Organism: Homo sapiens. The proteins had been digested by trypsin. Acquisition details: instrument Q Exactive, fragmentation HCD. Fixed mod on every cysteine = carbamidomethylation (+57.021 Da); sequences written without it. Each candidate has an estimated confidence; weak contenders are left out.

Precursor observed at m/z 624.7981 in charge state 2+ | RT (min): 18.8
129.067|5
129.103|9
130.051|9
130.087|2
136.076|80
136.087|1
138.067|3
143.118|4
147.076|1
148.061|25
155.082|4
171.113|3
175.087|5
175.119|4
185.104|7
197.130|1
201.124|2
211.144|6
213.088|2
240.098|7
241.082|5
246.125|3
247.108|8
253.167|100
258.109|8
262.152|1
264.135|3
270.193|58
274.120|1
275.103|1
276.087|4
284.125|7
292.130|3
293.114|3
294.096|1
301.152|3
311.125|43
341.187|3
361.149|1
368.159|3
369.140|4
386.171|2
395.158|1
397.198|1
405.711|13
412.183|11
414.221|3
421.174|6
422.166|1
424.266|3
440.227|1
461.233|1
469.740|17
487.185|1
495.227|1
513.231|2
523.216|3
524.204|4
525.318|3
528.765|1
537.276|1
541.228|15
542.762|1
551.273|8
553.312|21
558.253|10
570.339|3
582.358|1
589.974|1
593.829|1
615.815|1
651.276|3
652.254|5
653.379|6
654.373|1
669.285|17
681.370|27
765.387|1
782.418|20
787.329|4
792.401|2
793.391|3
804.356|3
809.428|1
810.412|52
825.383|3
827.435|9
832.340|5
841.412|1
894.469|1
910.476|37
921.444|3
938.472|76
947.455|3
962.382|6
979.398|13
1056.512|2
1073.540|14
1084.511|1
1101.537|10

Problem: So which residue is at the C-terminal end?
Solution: E, that is, glutamate.

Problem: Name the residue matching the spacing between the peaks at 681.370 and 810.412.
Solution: Gap: 129.042 | Match: glutamate (E) | Residue mass: 129.043

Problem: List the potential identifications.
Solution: IRPGEQEQYE (almost certain, 99%)

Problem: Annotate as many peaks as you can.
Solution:
y1-H2O+	130.051
immonium Y	136.076
y1+	148.061
PG internal	155.082
EQ-H2O internal	240.098
b2-NH3+	253.167
EQ internal	258.109
QY-CO internal	264.135
b2+	270.193
PGE internal	284.125
QY internal	292.130
y2-H2O+	293.114
y2+	311.125
b6++	341.187
QEQ-H2O internal	368.159
QEQ internal	386.171
b7-NH3++	397.198
b7++	405.711
PGEQ internal	412.183
y3-H2O+	421.174
b4+	424.266
RPGE internal	440.227
b8++	469.740
a5+	525.318
PGEQE internal	541.228
b9-NH3++	542.762
b9++	551.273
b5+	553.312
a6+	653.379
PGEQEQ internal	669.285
b6+	681.370
a7+	782.418
b7-H2O+	792.401
b7-NH3+	793.391
b7+	810.412
a8+	910.476
b8-NH3+	921.444
b8+	938.472
y8-NH3+	962.382
y8+	979.398
a9+	1073.540
b9-NH3+	1084.511
b9+	1101.537

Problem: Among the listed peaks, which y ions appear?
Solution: y1, y2 and y8.

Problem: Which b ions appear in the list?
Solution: b2, b4, b5, b6, b7, b8 and b9.